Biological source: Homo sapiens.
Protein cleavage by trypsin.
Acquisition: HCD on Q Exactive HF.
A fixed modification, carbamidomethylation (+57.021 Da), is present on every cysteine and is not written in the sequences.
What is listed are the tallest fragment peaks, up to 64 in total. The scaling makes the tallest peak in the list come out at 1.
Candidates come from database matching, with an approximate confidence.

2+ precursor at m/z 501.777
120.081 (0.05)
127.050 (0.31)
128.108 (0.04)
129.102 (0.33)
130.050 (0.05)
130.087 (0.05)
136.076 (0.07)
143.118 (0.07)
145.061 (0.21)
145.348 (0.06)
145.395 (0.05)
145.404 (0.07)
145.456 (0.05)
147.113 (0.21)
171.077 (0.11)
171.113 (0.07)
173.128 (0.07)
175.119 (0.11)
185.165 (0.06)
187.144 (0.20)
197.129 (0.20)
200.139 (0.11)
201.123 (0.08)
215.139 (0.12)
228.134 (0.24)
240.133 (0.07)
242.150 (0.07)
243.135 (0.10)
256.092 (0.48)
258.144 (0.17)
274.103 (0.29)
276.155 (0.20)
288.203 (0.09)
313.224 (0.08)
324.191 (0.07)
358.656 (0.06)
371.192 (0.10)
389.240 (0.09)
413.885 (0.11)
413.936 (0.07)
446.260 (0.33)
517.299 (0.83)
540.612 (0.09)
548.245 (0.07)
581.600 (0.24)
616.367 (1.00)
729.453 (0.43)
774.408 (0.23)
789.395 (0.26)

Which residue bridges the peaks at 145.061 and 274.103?
The gap equals 129.042 and corresponds to glutamate (E), which has a residue mass of 129.043.

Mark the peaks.
y1 +K 147.113, y2 +E 276.155, y3 +L 389.240, y4 +G 446.260, y5 +A 517.299, y6 +V 616.367, y7 +I 729.453, b2 +GS 145.061, b3 +E 274.103, y1-H2O 129.102, y1-NH3 130.087, y2-H2O 258.144, b2-H2O 127.050, b3-H2O 256.092, int VA-CO 143.118, int VA 171.113, int EI-CO 215.139, int VAG 228.134, int AGL 242.150, int EI 243.135, int AGLE 371.192

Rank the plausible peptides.
GSEIVAGLEK
Assignment confidence: 99%
Runners-up: n/a

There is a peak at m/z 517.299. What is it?
For m/z 517.299, the assignment is y5: the last 5 residues (AGLEK), charge 1+.

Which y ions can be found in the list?
y1, y2, y3, y4, y5, y6 and y7.